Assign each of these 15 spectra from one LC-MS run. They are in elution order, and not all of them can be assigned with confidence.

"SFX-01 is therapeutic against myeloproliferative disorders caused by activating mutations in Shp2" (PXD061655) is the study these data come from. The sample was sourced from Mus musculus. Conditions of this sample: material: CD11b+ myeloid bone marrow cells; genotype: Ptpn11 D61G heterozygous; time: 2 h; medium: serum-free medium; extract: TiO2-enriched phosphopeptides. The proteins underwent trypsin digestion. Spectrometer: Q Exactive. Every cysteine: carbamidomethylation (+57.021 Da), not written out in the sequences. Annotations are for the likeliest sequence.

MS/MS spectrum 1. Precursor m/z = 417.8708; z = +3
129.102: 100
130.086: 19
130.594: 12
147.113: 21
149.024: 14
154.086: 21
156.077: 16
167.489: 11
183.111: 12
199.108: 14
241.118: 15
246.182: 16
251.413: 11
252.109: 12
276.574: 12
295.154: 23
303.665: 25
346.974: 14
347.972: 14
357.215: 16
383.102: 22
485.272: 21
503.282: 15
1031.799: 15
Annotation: 129.102 [y1-H2O] | 130.086 [y1-NH3] | 147.113 [y1] | 241.118 [b2-NH3] | 246.182 [y2] | 357.215 [b3] | 485.272 [b4] | 503.282 [y4]
Call: KEVQS(ph)PEQVK (firm)
Chemical formula: C50H87N14O21P
Error: -0.2 ppm
Intensity explained: 47%

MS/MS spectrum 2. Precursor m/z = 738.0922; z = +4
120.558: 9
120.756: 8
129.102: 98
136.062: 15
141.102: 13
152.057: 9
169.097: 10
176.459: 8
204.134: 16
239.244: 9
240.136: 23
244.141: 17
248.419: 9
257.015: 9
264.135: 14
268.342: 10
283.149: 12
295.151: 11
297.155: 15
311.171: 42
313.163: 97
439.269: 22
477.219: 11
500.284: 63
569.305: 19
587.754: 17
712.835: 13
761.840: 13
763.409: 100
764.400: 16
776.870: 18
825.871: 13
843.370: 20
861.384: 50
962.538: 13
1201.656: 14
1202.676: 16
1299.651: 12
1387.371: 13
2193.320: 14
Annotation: 129.102 [y1-H2O] | 141.102 [int PA-CO] | 169.097 [int PA] | 204.134 [y2] | 240.136 [int PAA] | 244.141 [b2] | 297.155 [int QPA] | 311.171 [int PAAA] | 313.163 [b3-H3PO4] | 439.269 [int PAAAK] | 500.284 [y5] | 569.305 [y6-H3PO4] | 587.754 [b10 2+] | 712.835 [b14-H3PO4 2+] | 761.840 [b14 2+] | 763.409 [y8-H3PO4] | 776.870 [b15-H3PO4 2+] | 825.871 [b15 2+] | 843.370 [y8-H2O] | 861.384 [y8] | 962.538 [y10-H3PO4] | 1201.656 [y13-H3PO4] | 1299.651 [y13]
Call: RSS(ph)PSNRPPDGPGHQPAAAKPPS(ph)PAQGK (good)
Chemical formula: C118H191N41O44P2
Error: -1.6 ppm
Intensity explained: 79%

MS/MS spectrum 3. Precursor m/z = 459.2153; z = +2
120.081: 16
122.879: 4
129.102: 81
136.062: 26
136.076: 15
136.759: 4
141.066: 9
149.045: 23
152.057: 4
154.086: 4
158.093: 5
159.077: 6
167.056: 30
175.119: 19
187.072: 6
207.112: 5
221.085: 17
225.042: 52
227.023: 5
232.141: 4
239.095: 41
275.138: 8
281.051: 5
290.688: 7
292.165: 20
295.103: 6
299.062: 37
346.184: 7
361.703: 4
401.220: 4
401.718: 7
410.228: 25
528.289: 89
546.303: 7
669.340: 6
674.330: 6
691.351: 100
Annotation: 136.076 [imm(Y)] | 158.093 [y1-NH3] | 175.119 [y1] | 232.141 [y2] | 275.138 [b2-NH3] | 292.165 [b2] | 346.184 [y3] | 410.228 [precursor-H3PO4 2+] | 528.289 [y5-H3PO4] | 691.351 [y6-H3PO4]
Call: KYS(ph)LNGR (firm)
Chemical formula: C36H61N12O14P
Error: -0.8 ppm
Intensity explained: 41%

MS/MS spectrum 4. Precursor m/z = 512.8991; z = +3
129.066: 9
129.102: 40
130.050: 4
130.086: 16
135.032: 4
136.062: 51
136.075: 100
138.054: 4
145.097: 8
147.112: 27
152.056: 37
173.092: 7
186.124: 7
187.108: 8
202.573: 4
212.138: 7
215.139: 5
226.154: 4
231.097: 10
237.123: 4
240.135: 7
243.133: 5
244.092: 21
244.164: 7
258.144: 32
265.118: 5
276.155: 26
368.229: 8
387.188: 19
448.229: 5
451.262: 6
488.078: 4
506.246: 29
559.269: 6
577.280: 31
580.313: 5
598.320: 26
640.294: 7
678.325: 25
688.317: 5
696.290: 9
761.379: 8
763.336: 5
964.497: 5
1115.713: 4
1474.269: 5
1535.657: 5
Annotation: 129.102 [y1-H2O] | 130.086 [y1-NH3] | 136.075 [imm(Y)] | 145.097 [int TA-CO] | 147.112 [y1] | 173.092 [int TA] | 186.124 [b2] | 215.139 [int IT] | 231.097 [int TE] | 237.123 [int YT-CO] | 258.144 [y2-H2O] | 265.118 [int YT] | 276.155 [y2] | 368.229 [b4-H3PO4] | 387.188 [y3-H2O] | 506.246 [y4] | 559.269 [y5-H2O] | 577.280 [y5] | 598.320 [b6-H3PO4] | 678.325 [y6] | 696.290 [b6] | 761.379 [b7-H3PO4]
Call: KGS(ph)ITEYTATEEK (fair) / KGSIT(ph)EYTATEEK (speculative)
The site of the modification is ambiguous.

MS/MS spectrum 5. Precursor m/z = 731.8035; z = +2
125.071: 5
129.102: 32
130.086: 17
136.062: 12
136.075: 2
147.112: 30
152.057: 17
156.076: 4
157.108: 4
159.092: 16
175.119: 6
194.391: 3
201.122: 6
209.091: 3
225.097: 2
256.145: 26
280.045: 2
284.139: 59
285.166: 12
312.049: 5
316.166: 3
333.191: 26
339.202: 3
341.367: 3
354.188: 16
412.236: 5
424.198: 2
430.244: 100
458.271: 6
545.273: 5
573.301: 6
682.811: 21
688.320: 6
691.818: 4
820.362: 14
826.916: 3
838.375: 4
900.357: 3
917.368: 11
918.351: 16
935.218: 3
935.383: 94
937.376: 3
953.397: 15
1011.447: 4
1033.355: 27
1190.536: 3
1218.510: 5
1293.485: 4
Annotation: 129.102 [y1-H2O] | 130.086 [y1-NH3] | 136.075 [imm(Y)] | 147.112 [y1] | 159.092 [imm(W)] | 256.145 [int PW-CO] | 284.139 [int PW] | 285.166 [b2] | 316.166 [y2-NH3] | 333.191 [y2] | 354.188 [b3-H3PO4] | 412.236 [y3-H2O] | 430.244 [y3] | 545.273 [y4] | 682.811 [precursor-H3PO4 2+] | 820.362 [b7-H3PO4] | 935.383 [b8-H3PO4] | 1011.447 [y8] | 1033.355 [b8] | 1218.510 [b10-H3PO4]
Call: RQS(ph)SSYEDPWK (good)
Chemical formula: C60H88N17O24P
Error: -0.1 ppm
Intensity explained: 76%

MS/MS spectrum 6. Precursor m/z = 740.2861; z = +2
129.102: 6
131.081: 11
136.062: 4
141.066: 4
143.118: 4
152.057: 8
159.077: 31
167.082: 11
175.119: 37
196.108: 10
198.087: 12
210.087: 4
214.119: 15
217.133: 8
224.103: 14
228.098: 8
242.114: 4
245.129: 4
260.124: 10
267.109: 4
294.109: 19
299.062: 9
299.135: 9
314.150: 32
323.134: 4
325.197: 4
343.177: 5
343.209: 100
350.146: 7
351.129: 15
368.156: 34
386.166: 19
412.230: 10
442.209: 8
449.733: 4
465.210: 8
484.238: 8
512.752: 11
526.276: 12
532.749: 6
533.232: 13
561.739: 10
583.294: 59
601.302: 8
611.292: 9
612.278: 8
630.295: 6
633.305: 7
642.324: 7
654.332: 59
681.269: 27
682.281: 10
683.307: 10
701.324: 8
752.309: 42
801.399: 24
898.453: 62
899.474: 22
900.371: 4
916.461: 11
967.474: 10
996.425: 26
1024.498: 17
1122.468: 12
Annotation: 131.081 [a2] | 141.066 [b2-H2O] | 159.077 [b2] | 175.119 [y1] | 217.133 [int PF-CO] | 242.114 [b3-H2O] | 245.129 [int PF] | 260.124 [b3] | 299.135 [b4-H2O] | 325.197 [y3-H2O] | 343.209 [y3] | 386.166 [b5-H3PO4] | 412.230 [y4-H3PO4] | 449.733 [y9-H3PO4 2+] | 526.276 [y5-H3PO4] | 533.232 [y10-H3PO4 2+] | 561.739 [y11-H3PO4 2+] | 583.294 [y6-H3PO4] | 654.332 [y7-H3PO4] | 681.269 [y6] | 701.324 [b8-H3PO4] | 752.309 [y7] | 801.399 [y8-H3PO4] | 898.453 [y9-H3PO4] | 996.425 [y9] | 1122.468 [y11-H3PO4]
Call: TGTGS(ph)PFAGNS(ph)PAR (firm)
Chemical formula: C55H88N18O26P2
Error: -1.1 ppm
Intensity explained: 61%

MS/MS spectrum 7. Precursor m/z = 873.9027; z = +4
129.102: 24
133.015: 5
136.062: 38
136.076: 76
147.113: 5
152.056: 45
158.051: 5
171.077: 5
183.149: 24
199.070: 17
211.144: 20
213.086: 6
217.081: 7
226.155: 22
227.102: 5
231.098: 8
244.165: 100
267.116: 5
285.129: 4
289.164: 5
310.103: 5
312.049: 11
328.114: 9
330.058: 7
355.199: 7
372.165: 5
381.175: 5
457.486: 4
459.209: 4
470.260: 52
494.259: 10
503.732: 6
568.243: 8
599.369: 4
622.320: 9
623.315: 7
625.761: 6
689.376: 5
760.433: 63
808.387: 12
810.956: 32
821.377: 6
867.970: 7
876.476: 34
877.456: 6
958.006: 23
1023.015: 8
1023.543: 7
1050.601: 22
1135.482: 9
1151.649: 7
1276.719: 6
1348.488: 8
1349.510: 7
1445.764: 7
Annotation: 129.102 [y1-H2O] | 136.076 [imm(Y)] | 147.113 [y1] | 183.149 [a2] | 199.070 [int DT-H2O] | 211.144 [b2] | 213.086 [int TE-H2O] | 217.081 [int DT] | 226.155 [y2-H2O] | 227.102 [int PE] | 231.098 [int TE] | 244.165 [y2] | 355.199 [y3-H2O] | 381.175 [int PPGE] | 470.260 [y4] | 494.259 [b5] | 622.320 [b6] | 760.433 [y14 2+] | 808.387 [b8] | 810.956 [y15 2+] | 867.970 [y16-NH3 2+] | 876.476 [y16 2+] | 958.006 [y17 2+] | 1135.482 [b11-H3PO4] | 1348.488 [b12]
Call: LPPGEQGES(ph)EEDTEYMTPTSRPVGVQKPEPK (fair) / LPPGEQGESEEDT(ph)EYMTPTSRPVGVQKPEPK (speculative)
The site of the modification is ambiguous.

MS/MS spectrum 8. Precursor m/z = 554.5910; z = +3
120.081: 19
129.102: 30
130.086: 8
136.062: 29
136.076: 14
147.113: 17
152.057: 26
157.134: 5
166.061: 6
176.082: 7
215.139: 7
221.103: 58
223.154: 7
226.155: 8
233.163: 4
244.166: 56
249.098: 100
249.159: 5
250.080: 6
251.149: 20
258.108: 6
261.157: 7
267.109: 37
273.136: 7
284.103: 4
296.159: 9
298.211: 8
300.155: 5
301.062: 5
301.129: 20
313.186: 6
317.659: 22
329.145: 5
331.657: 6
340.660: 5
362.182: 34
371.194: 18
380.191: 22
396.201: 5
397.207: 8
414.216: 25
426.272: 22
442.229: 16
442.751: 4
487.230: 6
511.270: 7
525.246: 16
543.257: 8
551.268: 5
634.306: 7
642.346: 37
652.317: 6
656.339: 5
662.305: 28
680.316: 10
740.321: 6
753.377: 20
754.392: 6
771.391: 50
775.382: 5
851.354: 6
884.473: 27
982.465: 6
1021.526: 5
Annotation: 129.102 [y1-H2O] | 130.086 [y1-NH3] | 136.076 [imm(Y)] | 147.113 [y1] | 223.154 [int HL-CO] | 226.155 [y2-H2O] | 244.166 [y2] | 249.098 [b2-H2O] | 251.149 [int HL] | 267.109 [b2] | 273.136 [int YH-CO] | 301.129 [int YH] | 313.186 [y3-H3PO4] | 331.657 [b5-H2O 2+] | 340.660 [b5 2+] | 362.182 [b3-H2O] | 380.191 [b3] | 397.207 [b6 2+] | 414.216 [int HLY] | 426.272 [y4-H3PO4] | 511.270 [y9-H3PO4 2+] | 525.246 [b4-H2O] | 543.257 [b4] | 642.346 [y6-H3PO4] | 652.317 [a5] | 662.305 [b5-H2O] | 680.316 [b5] | 740.321 [y6] | 771.391 [y7-H3PO4] | 775.382 [b6-H2O] | 851.354 [y7-H2O] | 884.473 [y8-H3PO4] | 1021.526 [y9-H3PO4]
Call: EHLYHLESELS(ph)PK (firm)
Chemical formula: C71H109N18O26P
Error: +0.8 ppm
Intensity explained: 66%

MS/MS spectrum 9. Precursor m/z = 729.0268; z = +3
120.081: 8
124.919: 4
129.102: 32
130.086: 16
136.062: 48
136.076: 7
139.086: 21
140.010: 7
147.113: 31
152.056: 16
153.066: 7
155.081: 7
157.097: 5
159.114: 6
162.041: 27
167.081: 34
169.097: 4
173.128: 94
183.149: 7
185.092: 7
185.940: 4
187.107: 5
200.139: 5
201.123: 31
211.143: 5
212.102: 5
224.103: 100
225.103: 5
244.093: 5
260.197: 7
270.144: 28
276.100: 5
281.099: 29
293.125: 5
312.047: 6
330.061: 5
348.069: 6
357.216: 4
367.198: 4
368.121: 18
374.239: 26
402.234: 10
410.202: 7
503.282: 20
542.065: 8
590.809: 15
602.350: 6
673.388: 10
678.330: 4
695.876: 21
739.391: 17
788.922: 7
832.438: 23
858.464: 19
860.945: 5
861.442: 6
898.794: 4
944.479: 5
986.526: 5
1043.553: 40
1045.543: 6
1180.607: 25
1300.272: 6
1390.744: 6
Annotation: 129.102 [y1-H2O] | 130.086 [y1-NH3] | 147.113 [y1] | 155.081 [int PG] | 157.097 [int SP-CO] | 159.114 [int SV-CO] | 167.081 [int SP-H2O] | 169.097 [int SV-H2O] | 173.128 [a2] | 183.149 [int PI-CO] | 185.092 [int SP] | 187.107 [int SV] | 201.123 [b2] | 211.143 [int PI] | 244.093 [int EN] | 260.197 [y2] | 270.144 [b3-H3PO4] | 357.216 [y3-NH3] | 367.198 [b4-H3PO4] | 368.121 [b3] | 374.239 [y3] | 503.282 [y4] | 590.809 [y11 2+] | 602.350 [y5] | 673.388 [y6] | 695.876 [y13 2+] | 739.391 [y14 2+] | 788.922 [y15 2+] | 832.438 [y16 2+] | 858.464 [y8] | 860.945 [y17 2+] | 861.442 [y17 2+ iso1] | 986.526 [y9] | 1043.553 [y10] | 1180.607 [y11] | 1390.744 [y13]
Call: TVS(ph)PGSVSPIHGQGQAVENLK (firm)
Chemical formula: C90H150N27O34P
Error: +0.4 ppm
Intensity explained: 62%

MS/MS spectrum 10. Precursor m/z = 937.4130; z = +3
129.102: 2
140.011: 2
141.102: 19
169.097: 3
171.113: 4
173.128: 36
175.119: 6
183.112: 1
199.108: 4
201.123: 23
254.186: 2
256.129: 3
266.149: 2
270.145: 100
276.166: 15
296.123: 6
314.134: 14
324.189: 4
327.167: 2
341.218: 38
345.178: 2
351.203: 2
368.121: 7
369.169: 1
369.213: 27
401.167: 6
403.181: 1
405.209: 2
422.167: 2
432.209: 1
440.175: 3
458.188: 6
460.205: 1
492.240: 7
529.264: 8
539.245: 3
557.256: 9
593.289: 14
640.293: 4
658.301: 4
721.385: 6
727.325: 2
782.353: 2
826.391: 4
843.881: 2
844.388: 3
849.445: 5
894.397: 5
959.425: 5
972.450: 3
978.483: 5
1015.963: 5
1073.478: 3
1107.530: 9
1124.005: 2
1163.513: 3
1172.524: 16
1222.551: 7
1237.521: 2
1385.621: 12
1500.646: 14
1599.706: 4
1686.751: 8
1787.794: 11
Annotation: 171.113 [int PT-CO] | 173.128 [a2] | 175.119 [y1] | 183.112 [b2-H2O] | 199.108 [int PT] | 201.123 [b2] | 270.145 [b3-H3PO4] | 276.166 [y2] | 296.123 [int PTD-H2O] | 314.134 [int PTD] | 345.178 [int SGVT] | 368.121 [b3] | 369.213 [b4-H3PO4] | 401.167 [int PTDS] | 403.181 [int TSVD] | 405.209 [y3] | 458.188 [int PTDSG] | 492.240 [y4] | 557.256 [int PTDSGV] | 593.289 [y5] | 721.385 [y6] | 826.391 [b9-H3PO4] | 843.881 [y14 2+] | 844.388 [y14 2+ iso1] | 849.445 [y7] | 894.397 [y15 2+] | 972.450 [y17 2+] | 978.483 [y8] | 1015.963 [y18 2+] | 1073.478 [y19 2+] | 1107.530 [y9] | 1124.005 [y20 2+] | 1163.513 [y21-H2O 2+] | 1172.524 [y21 2+] | 1222.551 [y10] | 1385.621 [y11] | 1500.646 [y12] | 1599.706 [y13] | 1686.751 [y14] | 1787.794 [y15]
Call: SLS(ph)VPTDSGVTSVDYDEEQKTSETR (good)
Chemical formula: C112H181N30O52P
Error: -0.2 ppm
Intensity explained: 78%

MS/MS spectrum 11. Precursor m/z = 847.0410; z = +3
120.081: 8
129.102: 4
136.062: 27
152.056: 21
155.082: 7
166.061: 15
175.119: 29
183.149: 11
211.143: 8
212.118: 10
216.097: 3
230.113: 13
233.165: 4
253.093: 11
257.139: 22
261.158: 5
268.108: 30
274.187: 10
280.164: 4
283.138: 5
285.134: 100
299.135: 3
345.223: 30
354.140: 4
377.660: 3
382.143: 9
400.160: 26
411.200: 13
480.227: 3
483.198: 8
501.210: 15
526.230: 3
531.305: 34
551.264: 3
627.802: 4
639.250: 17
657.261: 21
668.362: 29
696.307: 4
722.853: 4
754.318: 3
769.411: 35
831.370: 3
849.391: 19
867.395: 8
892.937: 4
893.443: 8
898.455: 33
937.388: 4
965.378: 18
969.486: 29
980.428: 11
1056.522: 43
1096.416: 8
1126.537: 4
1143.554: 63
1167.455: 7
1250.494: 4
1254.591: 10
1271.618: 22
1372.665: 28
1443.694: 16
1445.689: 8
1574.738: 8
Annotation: 120.081 [imm(F)] | 175.119 [y1] | 183.149 [int PL-CO] | 211.143 [int PL] | 216.097 [int QS] | 230.113 [int TQ] | 253.093 [int HD] | 257.139 [a2] | 274.187 [y2] | 285.134 [b2] | 345.223 [y3] | 354.140 [int HDT] | 377.660 [b7-H3PO4 2+] | 400.160 [b3] | 483.198 [b8 2+] | 501.210 [b4] | 531.305 [y4] | 627.802 [y11-NH3 2+] | 657.261 [b6-H3PO4] | 668.362 [y5] | 754.318 [b7-H3PO4] | 769.411 [y6] | 867.395 [b8-H3PO4] | 892.937 [y16 2+] | 893.443 [y16 2+ iso1] | 898.455 [y7] | 937.388 [a8] | 965.378 [b8] | 969.486 [y8] | 1056.522 [y9] | 1096.416 [b9] | 1126.537 [y10-NH3] | 1143.554 [y10] | 1167.455 [b10] | 1250.494 [b11-H2O] | 1254.591 [y11-NH3] | 1271.618 [y11] | 1372.665 [y12] | 1443.694 [y13] | 1574.738 [y14]
Call: FHDTSS(ph)PLMATQSSAETHWAVR (fair) / FHDTS(ph)SPLMATQSSAETHWAVR (speculative)
The site of the modification is ambiguous.

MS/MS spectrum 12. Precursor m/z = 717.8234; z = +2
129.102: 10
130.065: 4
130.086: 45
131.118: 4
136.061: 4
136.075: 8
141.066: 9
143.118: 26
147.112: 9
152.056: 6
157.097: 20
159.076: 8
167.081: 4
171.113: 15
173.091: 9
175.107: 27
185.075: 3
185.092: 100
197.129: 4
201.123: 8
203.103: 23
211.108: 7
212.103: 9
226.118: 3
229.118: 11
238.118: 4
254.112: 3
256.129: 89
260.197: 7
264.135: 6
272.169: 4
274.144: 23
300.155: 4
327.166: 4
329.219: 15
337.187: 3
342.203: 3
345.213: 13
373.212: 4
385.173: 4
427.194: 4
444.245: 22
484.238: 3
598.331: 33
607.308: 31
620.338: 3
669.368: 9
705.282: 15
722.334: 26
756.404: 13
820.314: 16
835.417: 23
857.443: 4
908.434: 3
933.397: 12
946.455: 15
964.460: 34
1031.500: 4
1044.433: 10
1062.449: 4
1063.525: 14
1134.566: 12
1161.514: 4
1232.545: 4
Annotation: 129.102 [y1-H2O] | 130.086 [y1-NH3] | 136.075 [imm(Y)] | 143.118 [int AV-CO] | 147.112 [y1] | 171.113 [int AV] | 173.091 [int TA] | 175.107 [a2] | 185.092 [b2-H2O] | 201.123 [int VE-CO] | 203.103 [b2] | 211.108 [int VE-H2O] | 229.118 [int VE] | 256.129 [b3-H2O] | 260.197 [y2] | 274.144 [b3] | 300.155 [int AVE] | 329.219 [y3-H3PO4] | 342.203 [int VEI] | 345.213 [a4] | 373.212 [b4] | 427.194 [y3] | 444.245 [y4-H3PO4] | 484.238 [b5-H2O] | 607.308 [y5-H3PO4] | 705.282 [y5] | 722.334 [y6-H3PO4] | 820.314 [y6] | 835.417 [y7-H3PO4] | 933.397 [y7] | 964.460 [y8-H3PO4] | 1044.433 [y8-H2O] | 1062.449 [y8] | 1063.525 [y9-H3PO4] | 1134.566 [y10-H3PO4] | 1161.514 [y9] | 1232.545 [y10]
Call: TTAVEIDYDS(ph)LK (firm)
Chemical formula: C59H96N13O26P
Error: -0.3 ppm
Intensity explained: 78%

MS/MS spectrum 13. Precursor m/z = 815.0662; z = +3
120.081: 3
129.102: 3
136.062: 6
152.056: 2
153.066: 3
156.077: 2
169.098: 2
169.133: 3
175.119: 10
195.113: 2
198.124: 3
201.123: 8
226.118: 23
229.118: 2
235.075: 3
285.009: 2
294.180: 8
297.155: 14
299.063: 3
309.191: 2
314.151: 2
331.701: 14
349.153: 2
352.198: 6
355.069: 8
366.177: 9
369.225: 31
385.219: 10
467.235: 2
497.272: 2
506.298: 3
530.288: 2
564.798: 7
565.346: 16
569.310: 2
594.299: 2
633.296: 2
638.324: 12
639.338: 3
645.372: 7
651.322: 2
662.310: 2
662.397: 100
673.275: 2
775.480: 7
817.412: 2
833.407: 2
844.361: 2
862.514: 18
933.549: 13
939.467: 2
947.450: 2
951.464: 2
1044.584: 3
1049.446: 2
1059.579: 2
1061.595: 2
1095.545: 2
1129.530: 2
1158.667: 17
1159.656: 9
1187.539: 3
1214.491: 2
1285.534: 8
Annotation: 120.081 [imm(F)] | 169.098 [int AP] | 175.119 [y1] | 195.113 [int PP] | 198.124 [int PQ-CO] | 201.123 [a2] | 226.118 [int PQ] | 229.118 [b2] | 235.075 [int SM(ox)] | 294.180 [int PPV] | 297.155 [int APQ] | 331.701 [y6 2+] | 352.198 [y3-NH3] | 369.225 [y3] | 385.219 [b3] | 497.272 [int PQASL] | 565.346 [y5] | 569.310 [b5] | 638.324 [b6-H3PO4] | 645.372 [y6-NH3] | 662.397 [y6] | 775.480 [y7] | 862.514 [y8] | 933.549 [y9] | 939.467 [b18-H3PO4 2+] | 1044.584 [y10-NH3] | 1049.446 [b9-H2O] | 1158.667 [y11] | 1187.539 [b11-H3PO4] | 1214.491 [b10] | 1285.534 [b11]
Call: VERPSS(ph)PFSM(ox)APQASLPPVPPR (good) / VERPS(ph)SPFSM(ox)APQASLPPVPPR (speculative)
The site of the modification is ambiguous.
Chemical formula: C105H168N29O34PS
Error: +0.0 ppm
Intensity explained: 78%

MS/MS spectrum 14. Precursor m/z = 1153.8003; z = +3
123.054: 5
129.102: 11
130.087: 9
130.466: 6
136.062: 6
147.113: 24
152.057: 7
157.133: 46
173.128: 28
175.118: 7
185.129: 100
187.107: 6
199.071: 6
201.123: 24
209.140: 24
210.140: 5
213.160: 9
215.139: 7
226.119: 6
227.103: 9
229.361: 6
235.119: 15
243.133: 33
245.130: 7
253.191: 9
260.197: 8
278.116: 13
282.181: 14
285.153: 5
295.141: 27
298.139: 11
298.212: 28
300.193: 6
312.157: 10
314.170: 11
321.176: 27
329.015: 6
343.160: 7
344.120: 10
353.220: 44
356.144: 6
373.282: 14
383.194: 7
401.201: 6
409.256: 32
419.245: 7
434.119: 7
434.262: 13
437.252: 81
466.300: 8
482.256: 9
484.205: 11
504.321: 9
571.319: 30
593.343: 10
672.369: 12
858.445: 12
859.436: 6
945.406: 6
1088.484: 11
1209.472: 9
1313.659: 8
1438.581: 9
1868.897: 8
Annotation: 129.102 [y1-H2O] | 130.087 [y1-NH3] | 147.113 [y1] | 157.133 [a2] | 185.129 [b2] | 285.153 [int VGQ] | 298.212 [b3] | 314.170 [int ALE] | 321.176 [y3] | 356.144 [int PEE] | 401.201 [int ALES] | 434.262 [y4] | 484.205 [int QPEE] | 571.319 [y5] | 672.369 [y6] | 858.445 [y7]
Call: IALESVGQPEEQM(ox)ESGNCS(ph)GGDDDWTHLSSK (speculative) / IALES(ph)VGQPEEQM(ox)ESGNCSGGDDDWTHLSSK (speculative) / IALESVGQPEEQM(ox)ES(ph)GNCSGGDDDWTHLSSK (speculative)
The site of the modification is ambiguous.

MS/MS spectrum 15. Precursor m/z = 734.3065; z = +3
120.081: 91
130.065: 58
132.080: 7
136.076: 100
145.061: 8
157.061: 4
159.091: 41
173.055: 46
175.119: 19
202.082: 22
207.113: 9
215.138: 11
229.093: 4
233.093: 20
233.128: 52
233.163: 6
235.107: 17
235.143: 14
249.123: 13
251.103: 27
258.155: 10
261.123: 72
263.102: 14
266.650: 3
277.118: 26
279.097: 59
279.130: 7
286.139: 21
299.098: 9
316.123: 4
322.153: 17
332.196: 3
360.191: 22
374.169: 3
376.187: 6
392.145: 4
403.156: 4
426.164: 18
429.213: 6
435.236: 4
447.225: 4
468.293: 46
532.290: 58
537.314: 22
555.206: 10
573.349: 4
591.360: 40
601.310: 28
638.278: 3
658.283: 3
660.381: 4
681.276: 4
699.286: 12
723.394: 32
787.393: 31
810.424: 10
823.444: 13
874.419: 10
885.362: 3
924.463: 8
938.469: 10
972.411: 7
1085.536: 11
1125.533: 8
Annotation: 120.081 [imm(F)] | 136.076 [imm(Y)] | 159.091 [imm(W)] | 175.119 [y1] | 202.082 [int SN] | 229.093 [int NN] | 233.128 [int PY-CO] | 235.107 [int DF-CO] | 249.123 [int FE-CO] | 251.103 [a2] | 258.155 [y2-CH4SO] | 261.123 [int PY] | 263.102 [int DF] | 266.650 [y4 2+] | 277.118 [int FE] | 279.097 [b2] | 316.123 [int SNN] | 322.153 [y2] | 360.191 [int PYV] | 374.169 [int FEP] | 392.145 [int DFE] | 403.156 [int SNNS] | 426.164 [b3] | 435.236 [y3] | 447.225 [int PYVS] | 468.293 [y4-CH4SO] | 532.290 [y4] | 555.206 [b4] | 601.310 [y5-H3PO4] | 681.276 [y5-H2O] | 699.286 [y5] | 787.393 [y6-H3PO4] | 874.419 [y7-H3PO4] | 885.362 [y6] | 972.411 [y7]
Call: YDFEPYVSNNSWS(ph)PIM(ox)R (firm)
Chemical formula: C96H134N23O33PS
Error: +0.2 ppm
Intensity explained: 68%